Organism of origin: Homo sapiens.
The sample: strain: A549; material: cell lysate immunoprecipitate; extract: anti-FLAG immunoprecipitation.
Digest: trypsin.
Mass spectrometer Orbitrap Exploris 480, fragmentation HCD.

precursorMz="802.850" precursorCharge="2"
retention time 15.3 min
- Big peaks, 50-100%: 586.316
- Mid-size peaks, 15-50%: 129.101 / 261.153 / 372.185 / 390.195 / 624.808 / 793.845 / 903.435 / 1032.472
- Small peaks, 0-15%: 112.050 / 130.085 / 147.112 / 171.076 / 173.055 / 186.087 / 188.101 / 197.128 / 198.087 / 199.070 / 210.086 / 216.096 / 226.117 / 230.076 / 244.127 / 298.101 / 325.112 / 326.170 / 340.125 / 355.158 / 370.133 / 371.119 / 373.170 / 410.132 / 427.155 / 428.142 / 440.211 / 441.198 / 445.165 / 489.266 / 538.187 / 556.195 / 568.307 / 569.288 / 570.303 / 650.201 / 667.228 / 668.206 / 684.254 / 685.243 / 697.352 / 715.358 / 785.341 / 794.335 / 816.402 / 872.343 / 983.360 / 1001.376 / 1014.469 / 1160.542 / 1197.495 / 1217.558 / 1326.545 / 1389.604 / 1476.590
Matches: {"QSGDGQESTEPVENK": "almost certain, 99%"}
Mods: none
Theoretical neutral mass: 1603.6962 Da
Intensity explained: 81%
Backbone bonds with an ion: 12 of 14
Species: Homo sapiens
Measured neutral mass: 1603.685 Da
Fragment annotation: y1 = 147.112 | y2 = 261.153 | y3 = 390.195 | y4 = 489.266 | y5 = 586.316 | y6 = 715.358 | y7 = 816.402 | y8 = 903.435 | y9 = 1032.472 | y10 = 1160.542 | y11 = 1217.558 | y13 = 1389.604 | b2 = 216.096 | b5 = 445.165 | y1-18 = 129.101 | y1-17 = 130.085 | y2-17 = 244.127 | y3-18 = 372.185 | y3-17 = 373.170 | y5-18 = 568.307 | y5-17 = 569.288 | y6-18 = 697.352 | y9-18 = 1014.469 | b2-18 = 198.087 | b2-17 = 199.070 | b4-18 = 370.133 | b4-17 = 371.119 | b5-18 = 427.155 | b5-17 = 428.142 | b6-17 = 556.195 | b7-18 = 684.254 | b7-17 = 685.243 | b10-18 = 1001.376 | b12-18 = 1197.495 | b13-18 = 1326.545 | a2 = 188.101 | prec-18^2 = 793.845 | prec-17^2 = 794.335 | internal GD = 173.055 | internal GQ = 186.087 | internal PV = 197.128 | internal GDG = 230.076 | internal EPV = 326.170 | internal PVEN = 440.211